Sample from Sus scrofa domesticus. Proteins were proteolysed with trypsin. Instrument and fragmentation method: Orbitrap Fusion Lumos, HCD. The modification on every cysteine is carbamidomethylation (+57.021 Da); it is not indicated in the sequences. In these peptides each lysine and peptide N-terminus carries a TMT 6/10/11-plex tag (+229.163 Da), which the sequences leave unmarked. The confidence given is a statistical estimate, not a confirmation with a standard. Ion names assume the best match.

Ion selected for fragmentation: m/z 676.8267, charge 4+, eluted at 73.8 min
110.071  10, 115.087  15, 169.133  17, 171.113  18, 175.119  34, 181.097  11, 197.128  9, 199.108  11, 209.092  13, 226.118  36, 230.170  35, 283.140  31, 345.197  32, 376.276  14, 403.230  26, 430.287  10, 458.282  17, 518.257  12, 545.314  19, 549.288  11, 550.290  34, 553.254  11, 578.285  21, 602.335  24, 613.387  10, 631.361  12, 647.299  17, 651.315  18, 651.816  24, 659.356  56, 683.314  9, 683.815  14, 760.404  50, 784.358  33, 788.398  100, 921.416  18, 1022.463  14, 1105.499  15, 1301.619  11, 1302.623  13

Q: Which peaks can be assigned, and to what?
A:
mz,ion
110.071,imm. H
169.133,PV-28 internal
171.113,PT-28 internal
175.119,y1
181.097,PT-18 internal
197.128,PV internal
199.108,PT internal
226.118,PQ internal
230.170,tag ion
283.140,PQG internal
345.197,b1
403.230,y3
430.287,a2
458.282,b2
518.257,y4
545.314,b3
602.335,b4
631.361,a5
647.299,y5
651.315,y11-64(2+)
651.816,y11-64(2+)+i
659.356,b5
683.314,y11(2+)
683.815,y11(2+)+i
760.404,a6
784.358,y6
788.398,b6
921.416,y7
1022.463,y8
1105.499,y9-64
1301.619,y11-64
1302.623,y11-64+i

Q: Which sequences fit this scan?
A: DLSGGEPQGAPTPVM(+15.99)THHEDLDR (secure)

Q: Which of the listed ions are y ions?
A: y1, y3, y4, y5, y6, y7, y8 and y11.

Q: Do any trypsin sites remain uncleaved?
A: No missed sites.